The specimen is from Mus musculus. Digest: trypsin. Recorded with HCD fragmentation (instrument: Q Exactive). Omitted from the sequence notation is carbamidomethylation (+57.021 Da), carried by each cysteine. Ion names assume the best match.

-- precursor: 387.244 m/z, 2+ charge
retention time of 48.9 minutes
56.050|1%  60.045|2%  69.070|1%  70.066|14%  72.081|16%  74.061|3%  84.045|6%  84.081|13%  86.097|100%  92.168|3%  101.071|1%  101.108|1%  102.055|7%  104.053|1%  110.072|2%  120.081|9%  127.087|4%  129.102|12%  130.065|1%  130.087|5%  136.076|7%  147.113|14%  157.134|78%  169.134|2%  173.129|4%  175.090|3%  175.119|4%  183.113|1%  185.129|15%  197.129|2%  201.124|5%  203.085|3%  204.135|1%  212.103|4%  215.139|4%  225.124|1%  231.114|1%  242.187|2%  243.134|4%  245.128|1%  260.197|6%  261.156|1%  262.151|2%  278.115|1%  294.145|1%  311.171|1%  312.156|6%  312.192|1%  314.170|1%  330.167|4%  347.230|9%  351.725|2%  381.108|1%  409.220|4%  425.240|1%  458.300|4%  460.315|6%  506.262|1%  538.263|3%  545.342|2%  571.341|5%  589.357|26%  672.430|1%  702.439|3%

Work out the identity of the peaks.
S immonium	60.045
E-H2O immonium	84.045
K-NH3 immonium	84.081
L/I immonium	86.097
K immonium	101.108
E immonium	102.055
y1-H2O	129.102
y1-NH3	130.087
y1	147.113
a2	157.134
int LS-CO	173.129
int LS-H2O	183.113
b2	185.129
int LS	201.124
int IE-CO	215.139
int IE-H2O	225.124
y2-H2O	242.187
int IE	243.134
y2	260.197
int ELS-H2O	312.156
b3	314.170
int ELS	330.167
y3	347.230
y6^2	351.725
y4	460.315
y5-H2O	571.341
y5	589.357
y6	702.439

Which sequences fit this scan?
AIELSLK
Assignment confidence: high
Other candidates: nothing close

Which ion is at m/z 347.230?
The signal at m/z 347.230 corresponds to y3, namely the last 3 residues (SLK), charge 1+.

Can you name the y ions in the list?
y1, y2, y3, y4, y5 and y6.